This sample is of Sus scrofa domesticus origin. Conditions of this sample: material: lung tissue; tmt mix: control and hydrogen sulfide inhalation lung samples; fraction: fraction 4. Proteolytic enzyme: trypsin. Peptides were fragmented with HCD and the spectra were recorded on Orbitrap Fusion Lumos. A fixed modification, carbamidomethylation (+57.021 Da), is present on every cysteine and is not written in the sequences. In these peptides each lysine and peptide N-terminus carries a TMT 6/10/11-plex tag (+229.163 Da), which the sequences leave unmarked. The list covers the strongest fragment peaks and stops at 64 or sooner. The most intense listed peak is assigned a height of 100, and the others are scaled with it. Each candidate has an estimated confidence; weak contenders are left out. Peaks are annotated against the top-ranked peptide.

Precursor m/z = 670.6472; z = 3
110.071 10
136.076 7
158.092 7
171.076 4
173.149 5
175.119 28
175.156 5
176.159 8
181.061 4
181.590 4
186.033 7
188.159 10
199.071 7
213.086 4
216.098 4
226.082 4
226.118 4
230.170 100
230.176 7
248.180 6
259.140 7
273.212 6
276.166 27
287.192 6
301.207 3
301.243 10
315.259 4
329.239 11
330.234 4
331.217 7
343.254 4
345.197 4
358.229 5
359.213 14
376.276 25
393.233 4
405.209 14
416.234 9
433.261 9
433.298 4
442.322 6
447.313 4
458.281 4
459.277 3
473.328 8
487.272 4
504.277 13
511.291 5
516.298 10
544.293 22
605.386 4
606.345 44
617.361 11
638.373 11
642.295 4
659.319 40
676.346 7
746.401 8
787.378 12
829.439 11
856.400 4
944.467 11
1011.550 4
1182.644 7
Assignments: 158.092 y1-NH3 | 175.119 y1 | 230.170 intact tag | 259.140 y2-NH3 | 276.166 y2 | 331.217 a1 | 359.213 b1 | 405.209 y3 | 416.234 b2 | 504.277 y4 | 516.298 a3 | 544.293 b3 | 617.361 y5 | 642.295 b4-NH3 | 659.319 b4 | 746.401 y6 | 787.378 b5 | 829.439 y7-CH4SO | 856.400 b6-H2O | 944.467 y8-CH4SO
Proposed peptide: EGQDQSQDM[+15.9949]ELVETR 99%
Modifications: oxidation on M9 | Molecular formula: C77[13C]4H133N22[15N]O34S | Monoisotopic mass: 2008.9211 Da | Share of listed intensity explained: 54% | Bond coverage: 11 of 14 | Residues the ladder does not order: S6-M9